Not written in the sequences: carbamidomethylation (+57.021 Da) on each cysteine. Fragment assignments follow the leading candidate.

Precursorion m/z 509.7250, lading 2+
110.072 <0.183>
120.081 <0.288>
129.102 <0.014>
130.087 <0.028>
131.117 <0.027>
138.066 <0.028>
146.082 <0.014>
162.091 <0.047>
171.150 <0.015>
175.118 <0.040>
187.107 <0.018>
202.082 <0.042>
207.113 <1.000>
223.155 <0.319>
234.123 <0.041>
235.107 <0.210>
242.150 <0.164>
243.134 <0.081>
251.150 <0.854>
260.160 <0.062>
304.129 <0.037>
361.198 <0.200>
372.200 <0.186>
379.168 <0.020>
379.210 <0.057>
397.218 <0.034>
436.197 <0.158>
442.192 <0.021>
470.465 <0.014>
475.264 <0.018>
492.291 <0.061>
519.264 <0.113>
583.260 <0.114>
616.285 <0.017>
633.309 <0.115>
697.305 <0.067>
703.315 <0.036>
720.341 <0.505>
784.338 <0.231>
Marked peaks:
mz,ion
175.12,y1 +R
436.20,y4 +GGM[+15.9949]
784.34,y7 +SNF
235.11,b2 +SF
372.20,y4-CH4SO
519.26,y5-CH4SO
633.31,y6-CH4SO
720.34,y7-CH4SO
304.13,b3-H2O
207.11,a2
120.08,imm F
Rank 1: SFSNFGGM[+15.9949]R
Probability correct: 99%
Matched intensity: 53%
Cleavages seen: 3 of 8
Protein's organism: Danio rerio
Order not shown by the fragments: S1-F2, S3-F5, G6-M8

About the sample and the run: Origin (species): Danio rerio. Recorded for this sample: material: larval heads. Proteolytic enzyme: trypsin. MS/MS acquired on Q Exactive. Fragments with a clear isotope pattern were recalculated as singly charged ions.